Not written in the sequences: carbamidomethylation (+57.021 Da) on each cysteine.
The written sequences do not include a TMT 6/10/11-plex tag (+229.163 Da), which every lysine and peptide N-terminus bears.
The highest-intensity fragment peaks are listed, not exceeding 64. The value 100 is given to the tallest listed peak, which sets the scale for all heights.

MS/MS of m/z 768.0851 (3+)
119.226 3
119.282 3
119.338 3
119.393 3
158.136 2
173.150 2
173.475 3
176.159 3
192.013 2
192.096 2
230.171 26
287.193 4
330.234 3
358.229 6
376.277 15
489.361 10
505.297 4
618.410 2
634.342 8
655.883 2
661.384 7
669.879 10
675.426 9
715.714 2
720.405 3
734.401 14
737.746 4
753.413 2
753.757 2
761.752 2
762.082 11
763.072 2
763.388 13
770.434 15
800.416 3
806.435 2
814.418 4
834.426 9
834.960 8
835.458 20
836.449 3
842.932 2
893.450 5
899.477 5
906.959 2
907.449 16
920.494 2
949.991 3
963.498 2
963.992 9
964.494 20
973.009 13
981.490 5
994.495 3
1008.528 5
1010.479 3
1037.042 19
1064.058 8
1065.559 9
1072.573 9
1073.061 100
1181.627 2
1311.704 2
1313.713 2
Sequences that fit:
* GAFEEAFKECGEIK - confident, 99%
Modifications: only the fixed ones; Elemental formula: C95[13C]12H167N20[15N]3O30S; Calculated monoisotopic mass: 2301.2284 Da; Share of listed intensity explained: 55%; Backbone bonds with an ion: 13 of 13; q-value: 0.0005; Taxon: Chlamydomonas reinhardtii; Measured neutral mass: 2301.233 Da
Peaks accounted for: 376.277 [y1], 489.361 [y2], 618.410 [y3], 675.426 [y4], 835.458 [y5], 964.494 [y6], 661.384 [y7^2+], 770.434 [y9^2+], 834.960 [y10^2+], 899.477 [y11^2+], 973.009 [y12^2+], 1008.528 [y13^2+], 287.193 [b1], 358.229 [b2], 505.297 [b3], 634.342 [b4], 763.388 [b5], 834.426 [b6], 981.490 [b7], 669.879 [b8^2+], 734.401 [b9^2+], 814.418 [b10^2+], 842.932 [b11^2+], 907.449 [b12^2+], 963.992 [b13^2+], 330.234 [a2], 762.082 [precursor-H2O^3+], 230.171 [cleaved tag]

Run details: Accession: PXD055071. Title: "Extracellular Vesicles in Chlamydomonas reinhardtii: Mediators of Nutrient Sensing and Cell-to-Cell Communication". Species: Chlamydomonas reinhardtii. The sample: material: extracellular vesicles from culture medium. Proteins were digested with trypsin. Acquisition details: instrument Orbitrap Fusion, fragmentation HCD.